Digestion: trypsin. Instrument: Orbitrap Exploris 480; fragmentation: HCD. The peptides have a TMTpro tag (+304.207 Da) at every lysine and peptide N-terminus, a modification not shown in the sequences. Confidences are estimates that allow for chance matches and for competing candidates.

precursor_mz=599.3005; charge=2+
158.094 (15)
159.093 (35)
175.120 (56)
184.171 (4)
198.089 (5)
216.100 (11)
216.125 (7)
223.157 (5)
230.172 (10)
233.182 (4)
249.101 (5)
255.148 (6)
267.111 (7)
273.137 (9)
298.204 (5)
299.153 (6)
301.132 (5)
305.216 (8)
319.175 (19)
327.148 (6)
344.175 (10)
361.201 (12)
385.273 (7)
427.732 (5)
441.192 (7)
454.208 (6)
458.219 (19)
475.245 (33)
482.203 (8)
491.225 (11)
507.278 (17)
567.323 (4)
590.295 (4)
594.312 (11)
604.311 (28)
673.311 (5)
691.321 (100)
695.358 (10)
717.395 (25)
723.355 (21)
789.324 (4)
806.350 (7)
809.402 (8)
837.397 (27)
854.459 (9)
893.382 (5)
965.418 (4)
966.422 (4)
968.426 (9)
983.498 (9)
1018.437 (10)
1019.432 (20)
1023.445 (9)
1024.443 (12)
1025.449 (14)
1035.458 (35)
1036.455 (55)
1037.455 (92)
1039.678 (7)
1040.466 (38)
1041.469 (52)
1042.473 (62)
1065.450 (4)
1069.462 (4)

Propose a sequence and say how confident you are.
SDSENWR
Reliability: 99%

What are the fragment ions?
175.120 y(1), 361.201 y(2), 475.245 y(3), 691.321 y(5), 806.350 y(6), 507.278 b(2), 594.312 b(3), 723.355 b(4), 837.397 b(5), 158.094 y(1)-NH3, 344.175 y(2)-NH3, 458.219 y(3)-NH3, 673.311 y(5)-H2O, 789.324 y(6)-NH3, 695.358 a(4), 809.402 a(5), 590.295 parent-H2O++, 159.093 imm. W, 305.216 cleaved tag

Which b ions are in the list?
b2, b3, b4 and b5.

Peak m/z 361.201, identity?
For m/z 361.201, the assignment is y(2): the last 2 residues (WR), charge 1+.

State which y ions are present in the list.
y1, y2, y3, y5 and y6.